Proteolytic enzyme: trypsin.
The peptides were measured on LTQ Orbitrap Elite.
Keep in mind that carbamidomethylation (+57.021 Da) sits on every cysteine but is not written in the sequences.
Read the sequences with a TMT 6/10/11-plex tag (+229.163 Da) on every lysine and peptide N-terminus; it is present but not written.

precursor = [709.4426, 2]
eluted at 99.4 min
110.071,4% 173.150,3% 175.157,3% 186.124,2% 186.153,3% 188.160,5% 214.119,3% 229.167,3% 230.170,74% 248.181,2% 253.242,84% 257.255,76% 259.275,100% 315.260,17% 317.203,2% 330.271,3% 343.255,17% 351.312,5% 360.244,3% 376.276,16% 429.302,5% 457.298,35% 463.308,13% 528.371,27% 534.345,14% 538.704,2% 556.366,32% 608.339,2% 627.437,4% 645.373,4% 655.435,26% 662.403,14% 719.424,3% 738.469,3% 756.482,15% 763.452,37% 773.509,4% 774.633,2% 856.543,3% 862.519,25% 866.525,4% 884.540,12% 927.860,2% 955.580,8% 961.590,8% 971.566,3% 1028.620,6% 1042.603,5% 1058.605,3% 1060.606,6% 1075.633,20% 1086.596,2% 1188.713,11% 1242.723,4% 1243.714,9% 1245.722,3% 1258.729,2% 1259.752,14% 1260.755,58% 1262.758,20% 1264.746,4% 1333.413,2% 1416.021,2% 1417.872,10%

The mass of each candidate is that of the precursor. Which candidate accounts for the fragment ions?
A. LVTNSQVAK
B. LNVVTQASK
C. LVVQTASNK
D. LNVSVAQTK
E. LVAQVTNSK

Answer: B
Ion types: b and y; matched: 5 for A, 16 for B, 4 for C, 8 for D and 6 for E.

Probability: 0.99
Explained peaks: tag ion at 230.170, y5 at 763.452, b2 at 457.298, b3 at 556.366, a3 at 528.371, b4 at 655.435, y6 at 862.519, y8 at 1075.633, b1 at 343.255, a1 at 315.260, y1 at 376.276, b5 at 756.482, y3 at 534.345, y4 at 662.403, y2 at 463.308, b6 at 884.540, precursor at 1417.872, b7 at 955.580, y7 at 961.590, b8 at 1042.603, a2 at 429.302, b6-H2O at 866.525, a4 at 627.437, y4-NH3 at 645.373, y8-NH3 at 1058.605, a6 at 856.543, b5-H2O at 738.469